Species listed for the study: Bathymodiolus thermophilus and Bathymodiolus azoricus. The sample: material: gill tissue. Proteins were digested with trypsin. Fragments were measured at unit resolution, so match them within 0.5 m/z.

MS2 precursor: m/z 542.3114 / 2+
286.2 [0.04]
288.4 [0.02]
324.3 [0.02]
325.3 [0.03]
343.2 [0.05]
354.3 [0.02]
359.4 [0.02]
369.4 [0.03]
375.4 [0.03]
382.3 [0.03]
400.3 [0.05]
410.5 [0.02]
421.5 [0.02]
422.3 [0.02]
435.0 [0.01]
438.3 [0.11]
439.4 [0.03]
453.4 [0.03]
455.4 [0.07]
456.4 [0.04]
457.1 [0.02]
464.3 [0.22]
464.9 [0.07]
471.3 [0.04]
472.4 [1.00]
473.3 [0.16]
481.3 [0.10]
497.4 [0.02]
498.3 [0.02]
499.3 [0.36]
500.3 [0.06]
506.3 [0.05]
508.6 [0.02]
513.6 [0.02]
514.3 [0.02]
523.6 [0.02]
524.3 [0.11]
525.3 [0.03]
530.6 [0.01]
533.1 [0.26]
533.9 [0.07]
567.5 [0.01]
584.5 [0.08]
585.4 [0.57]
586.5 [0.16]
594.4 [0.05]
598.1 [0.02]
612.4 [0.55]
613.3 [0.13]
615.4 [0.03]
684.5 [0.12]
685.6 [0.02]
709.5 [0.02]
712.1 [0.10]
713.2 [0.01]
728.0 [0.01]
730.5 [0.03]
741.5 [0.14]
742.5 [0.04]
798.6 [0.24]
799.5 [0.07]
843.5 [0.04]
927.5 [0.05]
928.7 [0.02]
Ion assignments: 375.4 (y3+); 472.4 (y4+); 585.4 (y5+); 684.5 (y6+); 741.5 (y7+); 798.6 (y8+); 927.5 (y9+); 464.3 (y9++); 286.2 (b3+); 343.2 (b4+); 400.3 (b5+); 499.3 (b6+); 612.4 (b7+); 325.3 (b4-H2O+); 382.3 (b5-H2O+); 481.3 (b6-H2O+); 594.4 (b7-H2O+); 471.3 (a6+); 533.1 (p-H2O++); 473.3 (y4+ M+1); 500.3 (b6+ M+1); 586.5 (y5+ M+1); 613.3 (b7+ M+1); 685.6 (y6+ M+1); 742.5 (y7+ M+1); 799.5 (y8+ M+1); 928.7 (y9+ M+1)
Putative IDs:
1. GVEGGVIPSLR: almost certain, 99%
Elemental formula: C47H82N14O15
Monoisotopic mass: 1082.6084 Da
Error: -0.1 ppm
Intensity explained: 78%
Backbone bonds with an ion: 7 of 10
Observed mass: 1082.608 Da
Order not shown by the fragments: G1-V2, S9-R11